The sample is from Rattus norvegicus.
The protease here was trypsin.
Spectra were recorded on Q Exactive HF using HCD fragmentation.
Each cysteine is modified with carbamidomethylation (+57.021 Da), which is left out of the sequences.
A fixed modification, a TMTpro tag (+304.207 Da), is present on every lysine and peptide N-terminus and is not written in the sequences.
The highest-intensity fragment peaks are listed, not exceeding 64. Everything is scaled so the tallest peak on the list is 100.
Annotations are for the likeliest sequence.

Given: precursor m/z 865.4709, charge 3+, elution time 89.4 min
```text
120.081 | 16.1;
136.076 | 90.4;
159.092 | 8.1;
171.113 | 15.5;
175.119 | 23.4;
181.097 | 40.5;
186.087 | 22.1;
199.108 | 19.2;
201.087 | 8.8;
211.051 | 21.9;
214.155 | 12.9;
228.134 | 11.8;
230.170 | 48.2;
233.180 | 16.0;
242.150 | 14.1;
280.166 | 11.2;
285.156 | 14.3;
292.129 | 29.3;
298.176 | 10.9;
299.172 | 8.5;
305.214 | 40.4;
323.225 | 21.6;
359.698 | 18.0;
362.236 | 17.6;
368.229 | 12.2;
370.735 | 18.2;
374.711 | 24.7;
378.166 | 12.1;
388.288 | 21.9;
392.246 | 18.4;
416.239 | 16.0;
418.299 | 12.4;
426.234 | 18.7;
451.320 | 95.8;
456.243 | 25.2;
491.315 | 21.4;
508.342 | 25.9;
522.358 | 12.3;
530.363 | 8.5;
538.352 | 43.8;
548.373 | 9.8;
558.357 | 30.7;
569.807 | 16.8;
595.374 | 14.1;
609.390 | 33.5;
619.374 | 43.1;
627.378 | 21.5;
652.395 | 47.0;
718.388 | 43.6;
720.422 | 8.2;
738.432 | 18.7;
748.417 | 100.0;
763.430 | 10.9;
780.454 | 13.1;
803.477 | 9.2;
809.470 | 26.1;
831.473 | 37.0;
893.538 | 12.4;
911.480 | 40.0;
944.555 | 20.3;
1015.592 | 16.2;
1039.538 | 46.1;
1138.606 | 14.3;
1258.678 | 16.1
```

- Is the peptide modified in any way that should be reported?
  No, nothing to report.

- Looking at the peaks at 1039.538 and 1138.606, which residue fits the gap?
  A gap of 99.068 fits valine (V), residue mass 99.068.

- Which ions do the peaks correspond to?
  {"y1": 451.320, "y2": 538.352, "y3": 609.390, "y4": 738.432, "y5": 809.470, "b1": 392.246, "b2": 491.315, "b3": 619.374, "b4": 748.417, "b5": 911.480, "b6": 1039.538, "b7": 1138.606, "y4-H2O": 720.422, "int QVG": 285.156, "int GQL": 299.172, "immonium Y": 136.076, "cleaved tag": 305.214}

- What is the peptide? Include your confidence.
  SVQEYQVGQLYSVAEASK
Confidence: 0.99

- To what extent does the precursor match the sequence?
  Calculated m/z: 865.4701; error: +0.9 ppm.

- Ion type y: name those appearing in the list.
  y1, y2, y3, y4 and y5.

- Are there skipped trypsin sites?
  Missed cleavages: none.

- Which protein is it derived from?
  Phosphatidylinositol transfer protein beta isoform (Pitpnb, P53812), residues 14 to 31.